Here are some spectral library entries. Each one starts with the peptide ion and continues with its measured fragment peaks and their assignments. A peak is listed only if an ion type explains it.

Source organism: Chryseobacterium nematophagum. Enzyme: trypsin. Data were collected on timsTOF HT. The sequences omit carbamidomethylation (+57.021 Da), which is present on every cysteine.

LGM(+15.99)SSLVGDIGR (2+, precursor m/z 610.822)
318.147 124 b3
345.224 282 y3
405.175 48 b4
460.250 79 y4
492.210 65 b5
517.274 730 y5
587.284 54 b6-H2O
605.297 102 b6
616.342 999 y6
686.357 55 b7-H2O
729.426 632 y7
816.461 714 y8
885.482 121 y9-H2O
903.491 783 y9
1043.554 79 y11-CH4SO
1089.546 86 y11-H2O
1107.546 136 y11
Conf.: 99%